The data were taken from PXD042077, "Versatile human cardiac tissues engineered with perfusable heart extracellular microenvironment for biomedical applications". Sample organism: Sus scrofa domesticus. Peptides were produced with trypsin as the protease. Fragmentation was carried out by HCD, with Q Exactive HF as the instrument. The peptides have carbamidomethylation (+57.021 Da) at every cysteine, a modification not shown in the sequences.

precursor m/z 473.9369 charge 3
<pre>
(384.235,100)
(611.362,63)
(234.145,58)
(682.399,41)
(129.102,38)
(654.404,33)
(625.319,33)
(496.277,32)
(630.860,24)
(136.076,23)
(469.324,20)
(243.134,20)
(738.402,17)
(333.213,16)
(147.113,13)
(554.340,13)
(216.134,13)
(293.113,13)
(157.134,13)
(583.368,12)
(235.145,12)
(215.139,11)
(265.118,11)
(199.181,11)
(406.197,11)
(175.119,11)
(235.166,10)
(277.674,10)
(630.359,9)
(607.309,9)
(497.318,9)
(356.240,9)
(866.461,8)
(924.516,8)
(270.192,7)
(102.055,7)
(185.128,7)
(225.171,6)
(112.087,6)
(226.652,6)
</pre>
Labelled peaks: 147.11 y1 | 234.15 y2 | 333.21 y3 | 496.28 y4 | 625.32 y5 | 738.40 y6 | 866.46 y8 | 270.19 b2 | 384.24 b3 | 497.32 b4 | 554.34 b5 | 277.67 b5(2+) | 611.36 b6 | 682.40 b7 | 924.52 b9 | 129.10 y1-H2O | 216.13 y2-H2O | 607.31 y5-H2O | 356.24 a3 | 469.32 a4 | 583.37 a6 | 654.40 a7 | 157.13 AL-CO internal | 185.13 AL internal | 215.14 LE-CO internal | 243.13 LE internal | 265.12 EY-CO internal | 293.11 EY internal | 406.20 LEY internal | 102.06 Imm-E | 112.09 Imm-R-NH3 | 136.08 Imm-Y
Call: RINIGGALEYVSK [99%]
Modified residues: none
Elemental formula: C63H106N18O19
Calculated monoisotopic mass: 1418.7882 Da
Precursor mass error: +0.5 ppm
Bond coverage: 11 of 12
Neutral mass: 1418.789 Da